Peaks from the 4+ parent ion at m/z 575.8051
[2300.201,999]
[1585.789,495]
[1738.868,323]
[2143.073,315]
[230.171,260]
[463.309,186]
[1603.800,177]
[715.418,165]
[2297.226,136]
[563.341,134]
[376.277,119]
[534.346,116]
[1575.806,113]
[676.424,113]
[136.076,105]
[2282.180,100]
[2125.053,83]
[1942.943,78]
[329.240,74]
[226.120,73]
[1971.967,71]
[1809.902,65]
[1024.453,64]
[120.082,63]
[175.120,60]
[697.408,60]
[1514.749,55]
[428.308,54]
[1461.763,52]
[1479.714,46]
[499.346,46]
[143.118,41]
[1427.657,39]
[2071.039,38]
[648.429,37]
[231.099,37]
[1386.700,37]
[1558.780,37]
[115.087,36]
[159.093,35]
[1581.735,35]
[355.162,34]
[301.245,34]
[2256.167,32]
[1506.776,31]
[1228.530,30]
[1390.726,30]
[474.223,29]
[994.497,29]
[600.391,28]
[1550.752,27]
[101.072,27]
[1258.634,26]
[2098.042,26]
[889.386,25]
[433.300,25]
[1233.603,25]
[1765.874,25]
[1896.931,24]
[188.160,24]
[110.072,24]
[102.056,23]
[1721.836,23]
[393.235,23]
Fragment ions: -
ID: unassigned

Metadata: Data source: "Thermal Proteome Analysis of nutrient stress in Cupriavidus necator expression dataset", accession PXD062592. In terms of species, the sample is from Cupriavidus necator H16. The sample: strain: H16; material: cells. Enzymatic digestion was performed using trypsin. MS instrument: Q Exactive. Charge deconvolution was applied to those fragments whose charge was readable.